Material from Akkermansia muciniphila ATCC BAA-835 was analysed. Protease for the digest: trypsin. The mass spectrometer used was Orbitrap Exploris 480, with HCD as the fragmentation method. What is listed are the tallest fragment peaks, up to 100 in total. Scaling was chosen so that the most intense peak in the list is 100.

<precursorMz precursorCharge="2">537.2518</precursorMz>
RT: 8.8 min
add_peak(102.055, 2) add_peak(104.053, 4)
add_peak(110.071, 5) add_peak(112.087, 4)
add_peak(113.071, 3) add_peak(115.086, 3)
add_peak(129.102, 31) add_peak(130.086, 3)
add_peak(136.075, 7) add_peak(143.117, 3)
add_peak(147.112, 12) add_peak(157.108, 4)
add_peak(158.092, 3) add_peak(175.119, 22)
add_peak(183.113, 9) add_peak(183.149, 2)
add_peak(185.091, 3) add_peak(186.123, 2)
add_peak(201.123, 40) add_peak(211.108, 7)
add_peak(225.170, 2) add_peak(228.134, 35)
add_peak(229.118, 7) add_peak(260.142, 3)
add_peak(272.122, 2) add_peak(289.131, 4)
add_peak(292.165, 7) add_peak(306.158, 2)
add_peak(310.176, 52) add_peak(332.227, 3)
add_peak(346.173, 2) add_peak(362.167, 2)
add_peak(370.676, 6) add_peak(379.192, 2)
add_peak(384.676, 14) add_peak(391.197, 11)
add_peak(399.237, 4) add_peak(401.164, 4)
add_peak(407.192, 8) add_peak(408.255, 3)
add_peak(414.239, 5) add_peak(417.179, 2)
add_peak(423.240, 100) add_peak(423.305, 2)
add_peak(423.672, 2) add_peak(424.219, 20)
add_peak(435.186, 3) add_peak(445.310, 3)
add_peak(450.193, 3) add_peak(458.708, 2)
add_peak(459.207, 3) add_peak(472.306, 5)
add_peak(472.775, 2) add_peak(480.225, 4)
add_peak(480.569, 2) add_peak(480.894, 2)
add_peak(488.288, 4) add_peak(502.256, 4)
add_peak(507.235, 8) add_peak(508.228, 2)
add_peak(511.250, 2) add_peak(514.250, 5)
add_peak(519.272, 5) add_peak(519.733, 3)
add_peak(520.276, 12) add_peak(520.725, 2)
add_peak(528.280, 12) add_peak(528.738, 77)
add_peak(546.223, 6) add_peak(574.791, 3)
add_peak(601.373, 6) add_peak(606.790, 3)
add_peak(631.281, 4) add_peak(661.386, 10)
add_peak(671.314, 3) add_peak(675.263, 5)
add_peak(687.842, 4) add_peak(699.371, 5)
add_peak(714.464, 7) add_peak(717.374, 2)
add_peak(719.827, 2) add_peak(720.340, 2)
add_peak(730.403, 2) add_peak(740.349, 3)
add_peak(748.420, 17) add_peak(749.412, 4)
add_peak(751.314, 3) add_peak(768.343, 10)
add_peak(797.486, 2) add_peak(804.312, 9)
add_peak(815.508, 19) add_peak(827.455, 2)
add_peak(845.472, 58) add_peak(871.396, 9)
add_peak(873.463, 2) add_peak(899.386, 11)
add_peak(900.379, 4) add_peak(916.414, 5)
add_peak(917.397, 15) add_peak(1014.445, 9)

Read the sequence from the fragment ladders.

The precursor at m/z 537.2518, charge 2+, has a neutral mass of 1072.489 Da.

y ladder, read from the C-terminal end, beginning with water plus a proton (19.018):
y1 175.119: +156.101 = R
y2 306.158: +131.039 = M
y4 546.223: +240.065 = a gap that may be C + H (this step gives no order)
y5 675.263: +129.040 = E
y6 804.312: +129.049 = E
y7 917.397: +113.085 = L/I
MH+ - last y ion: 156.10 = R

b series, read from the N-terminus, starting from a proton (1.007):
b? 399.237: +398.230 = a gap, not read here
b? 528.280: +129.043 = E
b? 631.281: +103.001 = C
b? 768.343: +137.062 = H
b? 899.386: +131.043 = M
Gap from the last b ion to MH+ - H2O: 156.10 = R

We match the spectrum to RLEECHMR, calculated mass 1072.491 Da. The mass differences alone cannot distinguish L from I.

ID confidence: firm
Identified fragments: 175.119 = y(1), 306.158 = y(2), 546.223 = y(4), 675.263 = y(5), 804.312 = y(6), 917.397 = y(7), 459.207 = y(7)^2+, 399.237 = b(3), 528.280 = b(4), 631.281 = b(5), 768.343 = b(6), 384.676 = b(6)^2+, 899.386 = b(7), 450.193 = b(7)^2+, 157.108 = y(1)-H2O, 158.092 = y(1)-NH3, 289.131 = y(2)-NH3, 900.379 = y(7)-NH3, 511.250 = b(4)-NH3, 751.314 = b(6)-NH3, 740.349 = a(6), 871.396 = a(7), 528.738 = precursor-NH3^2+, 102.055 = imm E, 104.053 = imm M, 110.071 = imm H, 112.087 = imm R-NH3